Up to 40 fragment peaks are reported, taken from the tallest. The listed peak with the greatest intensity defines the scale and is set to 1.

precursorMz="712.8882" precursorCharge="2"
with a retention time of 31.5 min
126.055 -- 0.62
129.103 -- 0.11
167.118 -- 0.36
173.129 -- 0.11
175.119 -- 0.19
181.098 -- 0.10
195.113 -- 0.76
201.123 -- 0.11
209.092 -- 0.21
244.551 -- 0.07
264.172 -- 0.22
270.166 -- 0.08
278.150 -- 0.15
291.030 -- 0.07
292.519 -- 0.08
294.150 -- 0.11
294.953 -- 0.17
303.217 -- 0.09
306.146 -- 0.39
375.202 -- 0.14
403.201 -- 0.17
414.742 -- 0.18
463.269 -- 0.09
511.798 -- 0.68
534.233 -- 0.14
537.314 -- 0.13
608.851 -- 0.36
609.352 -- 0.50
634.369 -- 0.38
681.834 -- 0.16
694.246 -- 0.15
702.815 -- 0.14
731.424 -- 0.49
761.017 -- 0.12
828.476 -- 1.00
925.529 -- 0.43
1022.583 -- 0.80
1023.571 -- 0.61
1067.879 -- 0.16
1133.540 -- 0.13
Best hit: [-17.0265]-QPPPPPPPPPPAPR [99%]
Formula: C69H101N17O16 | Precursor mass error: +0.4 ppm | Intensity explained: 68% | Cleavages seen: 9 of 13 | Neutral mass: 1423.762 Da | Order not shown by the fragments: Q1-P2, P10-P13
Annotated peaks:
y1 175.12
y5 537.31
y6 634.37
y7 731.42
y8 828.48
y8^2 414.74
y9 925.53
y9^2 463.27
y10 1022.58
y10^2 511.80
y12^2 608.85
b2 209.09
b3 306.15
b4 403.20
a2 181.10
a3 278.15
a4 375.20
int PP-28 167.12
int PP 195.11
y12^2 isotope 609.35

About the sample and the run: The sample comes from Homo sapiens. For these spectra the fragmentation method was HCD.